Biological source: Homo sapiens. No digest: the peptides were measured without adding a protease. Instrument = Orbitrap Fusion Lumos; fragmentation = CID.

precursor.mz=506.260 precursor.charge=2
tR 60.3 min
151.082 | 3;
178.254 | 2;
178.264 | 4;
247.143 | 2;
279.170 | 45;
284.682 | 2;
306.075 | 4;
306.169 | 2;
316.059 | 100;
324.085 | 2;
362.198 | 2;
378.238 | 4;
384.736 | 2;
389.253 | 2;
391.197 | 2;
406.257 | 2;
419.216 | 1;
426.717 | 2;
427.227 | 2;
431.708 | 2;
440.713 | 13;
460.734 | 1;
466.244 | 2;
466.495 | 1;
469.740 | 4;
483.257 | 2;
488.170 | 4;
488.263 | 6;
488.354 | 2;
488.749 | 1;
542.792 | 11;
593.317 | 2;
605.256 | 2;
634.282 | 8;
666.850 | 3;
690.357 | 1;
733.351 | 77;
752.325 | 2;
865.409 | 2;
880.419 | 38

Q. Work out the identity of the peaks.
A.
ion	m/z
y2	279.170
y3	378.238
b3	391.197
b6	634.282
b7	733.351
b8	880.419
b8^2	440.713
y8-18	865.409
b8-18^2	431.708
internal VF	247.143

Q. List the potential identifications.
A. KFDDGAVFL (confidence 99%)